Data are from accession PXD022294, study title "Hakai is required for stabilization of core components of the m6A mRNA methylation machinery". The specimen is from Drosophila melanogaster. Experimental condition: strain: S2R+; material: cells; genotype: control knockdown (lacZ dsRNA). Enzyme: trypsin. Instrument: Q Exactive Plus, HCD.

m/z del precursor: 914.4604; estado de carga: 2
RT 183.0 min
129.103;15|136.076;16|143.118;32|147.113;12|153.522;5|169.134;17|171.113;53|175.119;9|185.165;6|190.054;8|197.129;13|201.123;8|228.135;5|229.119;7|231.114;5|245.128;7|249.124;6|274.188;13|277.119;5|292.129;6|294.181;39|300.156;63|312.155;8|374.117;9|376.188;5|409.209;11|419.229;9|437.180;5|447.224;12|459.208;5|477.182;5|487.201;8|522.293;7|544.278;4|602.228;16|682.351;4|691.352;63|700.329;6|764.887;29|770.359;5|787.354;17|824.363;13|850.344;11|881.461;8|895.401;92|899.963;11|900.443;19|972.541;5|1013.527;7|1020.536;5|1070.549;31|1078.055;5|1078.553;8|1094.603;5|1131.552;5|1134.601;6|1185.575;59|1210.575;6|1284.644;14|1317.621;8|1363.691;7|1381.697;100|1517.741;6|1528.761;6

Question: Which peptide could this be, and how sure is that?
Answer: AVEFPVN[Deamidated]GLLSTYSSSR
Match confidence: very strong, 99%

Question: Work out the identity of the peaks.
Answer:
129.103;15 [?]|136.076;16 [Y immonium]|143.118;32 [a2]|147.113;12 [?]|153.522;5 [?]|169.134;17 [PV-CO internal]|171.113;53 [b2]|175.119;9 [y1]|185.165;6 [?]|190.054;8 [?]|197.129;13 [PV internal]|201.123;8 [LS internal]|228.135;5 [?]|229.119;7 [VE internal]|231.114;5 [?]|245.128;7 [FP internal]|249.124;6 [EF-CO internal]|274.188;13 [?]|277.119;5 [EF internal]|292.129;6 [?]|294.181;39 [?]|300.156;63 [b3]|312.155;8 [PVN[Deamidated] internal]|374.117;9 [?]|376.188;5 [VEF internal]|409.209;11 [?]|419.229;9 [a4]|437.180;5 [?]|447.224;12 [b4]|459.208;5 [?]|477.182;5 [?]|487.201;8 [?]|522.293;7 [?]|544.278;4 [b5]|602.228;16 [?]|682.351;4 [y13-H2O²⁺]|691.352;63 [y13²⁺]|700.329;6 [y6]|764.887;29 [y14²⁺]|770.359;5 [?]|787.354;17 [y7]|824.363;13 [?]|850.344;11 [?]|881.461;8 [?]|895.401;92 [?]|899.963;11 [?]|900.443;19 [y8]|972.541;5 [?]|1013.527;7 [y9]|1020.536;5 [?]|1070.549;31 [y10]|1078.055;5 [?]|1078.553;8 [?]|1094.603;5 [?]|1131.552;5 [?]|1134.601;6 [?]|1185.575;59 [y11]|1210.575;6 [?]|1284.644;14 [y12]|1317.621;8 [?]|1363.691;7 [y13-H2O]|1381.697;100 [y13]|1517.741;6 [?]|1528.761;6 [y14]

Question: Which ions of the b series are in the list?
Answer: b2, b3, b4 and b5.